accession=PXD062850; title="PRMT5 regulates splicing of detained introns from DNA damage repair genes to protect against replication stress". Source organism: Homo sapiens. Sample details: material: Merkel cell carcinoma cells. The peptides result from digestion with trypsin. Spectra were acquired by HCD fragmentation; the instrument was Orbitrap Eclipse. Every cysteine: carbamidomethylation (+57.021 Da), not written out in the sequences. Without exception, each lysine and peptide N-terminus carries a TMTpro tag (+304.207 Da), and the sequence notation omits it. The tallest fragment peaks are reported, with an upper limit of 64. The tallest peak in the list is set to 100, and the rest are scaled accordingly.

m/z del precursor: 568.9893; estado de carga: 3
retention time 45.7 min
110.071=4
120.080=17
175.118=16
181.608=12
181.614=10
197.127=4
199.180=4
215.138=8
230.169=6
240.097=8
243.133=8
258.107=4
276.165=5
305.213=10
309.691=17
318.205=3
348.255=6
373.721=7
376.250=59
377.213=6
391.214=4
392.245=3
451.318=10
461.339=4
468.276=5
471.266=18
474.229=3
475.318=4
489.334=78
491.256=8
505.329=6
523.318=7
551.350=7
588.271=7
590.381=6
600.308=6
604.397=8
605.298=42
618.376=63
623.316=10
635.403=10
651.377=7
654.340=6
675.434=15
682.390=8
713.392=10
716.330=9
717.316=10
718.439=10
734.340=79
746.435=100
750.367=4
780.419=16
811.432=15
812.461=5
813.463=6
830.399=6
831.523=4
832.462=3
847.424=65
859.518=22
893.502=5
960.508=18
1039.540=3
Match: AFQELVLEPAQR
Match probability: 0.99
Modifications: only the fixed ones
Theoretical neutral mass: 1703.9531 Da
Mass error: -4.1 ppm
Matched intensity: 19%
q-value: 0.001
From protein: Neurobeachin-like protein 2 (NBEAL2, Q6ZNJ1)
Position in protein: 1765-1776
Order not fixed by the main ion series: P9-Q11
Labelled peaks:
175.118: y1 +R
471.266: y4 +PAQ
600.308: y5 +E
713.392: y6 +L
812.461: y7 +V
376.250: b1 +A
523.318: b2 +F
651.377: b3 +Q
780.419: b4 +E
893.502: b5 +L
348.255: a1
120.080: F immonium
305.213: cleaved tag